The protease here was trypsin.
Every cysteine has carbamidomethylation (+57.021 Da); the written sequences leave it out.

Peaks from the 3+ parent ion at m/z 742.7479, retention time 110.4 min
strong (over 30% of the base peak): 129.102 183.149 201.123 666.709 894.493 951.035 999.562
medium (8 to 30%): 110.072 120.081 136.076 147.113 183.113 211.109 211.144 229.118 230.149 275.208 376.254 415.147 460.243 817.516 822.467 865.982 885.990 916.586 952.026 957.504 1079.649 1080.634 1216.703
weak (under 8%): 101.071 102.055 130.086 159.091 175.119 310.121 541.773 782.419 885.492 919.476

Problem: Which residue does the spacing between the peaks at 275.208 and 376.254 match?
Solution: With a residue mass of 101.048, threonine (T) matches the gap of 101.046.

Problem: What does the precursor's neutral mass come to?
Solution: First m/z − 1.00728, then × 3: 2225.222 Da.

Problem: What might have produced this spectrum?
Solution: EVPIGSWQLHYVTLQVTKK 99%

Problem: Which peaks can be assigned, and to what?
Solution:
101.071  immonium Q
102.055  a1
110.072  immonium H
129.102  y1-H2O
130.086  y1-NH3
136.076  immonium Y
147.113  y1
159.091  immonium W
183.149  internal PI-CO
201.123  a2
211.109  b2-H2O
211.144  internal PI
229.118  b2
230.149  internal TK
275.208  y2
376.254  y3
666.709  y17(3+)
817.516  y7
822.467  y13(2+)
865.982  y14(2+)
885.492  y15-H2O(2+)
885.990  y15-H2O(2+) isotope
894.493  y15(2+)
916.586  y8
951.035  y16(2+)
999.562  y17(2+)
1079.649  y9
1216.703  y10